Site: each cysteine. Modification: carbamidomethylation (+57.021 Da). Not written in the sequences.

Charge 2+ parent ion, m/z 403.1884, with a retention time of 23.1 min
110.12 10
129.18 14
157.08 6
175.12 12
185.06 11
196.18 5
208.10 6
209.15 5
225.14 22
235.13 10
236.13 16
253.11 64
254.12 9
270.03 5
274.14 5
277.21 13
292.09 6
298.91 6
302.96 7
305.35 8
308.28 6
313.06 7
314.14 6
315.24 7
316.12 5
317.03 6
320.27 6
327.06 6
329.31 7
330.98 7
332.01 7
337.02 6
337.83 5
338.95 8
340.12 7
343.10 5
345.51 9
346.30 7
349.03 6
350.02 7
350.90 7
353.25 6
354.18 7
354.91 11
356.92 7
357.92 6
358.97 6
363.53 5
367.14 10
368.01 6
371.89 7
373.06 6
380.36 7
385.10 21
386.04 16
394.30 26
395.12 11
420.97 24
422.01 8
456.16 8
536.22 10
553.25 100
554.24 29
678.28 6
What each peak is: y1 +R 175.12; y4 +GHS 456.16; y5 +P 553.25; y5 2+ 277.21; b2 +DH 253.11; b3 +P 350.02; y1-H2O 157.08; y5-NH3 536.22; b2-H2O 235.13; a2 225.14; prec-H2O 2+ 394.30; H immonium 110.12; y5 M+1 554.24
Peptide call: DHPGHSR
Conf.: 85%
Not ruled out: none
Bonds covered: 3 of 6; From protein: Cyclin-L2 (Ccnl2, Q9JJA7); Location: 509-515

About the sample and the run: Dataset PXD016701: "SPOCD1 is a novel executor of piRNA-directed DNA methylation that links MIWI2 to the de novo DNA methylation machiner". The sample comes from Mus musculus. Experimental condition: material: foetal testis; time: embryonic day 16.5; genotype: wild type; treatment: benzonase; extract: anti-HA immunoprecipitation. Peptides were produced with trypsin as the protease. The measurements used Orbitrap Fusion Lumos as the mass spectrometer and HCD for fragmentation. Fragments were measured at unit resolution, so match them within 0.5 m/z.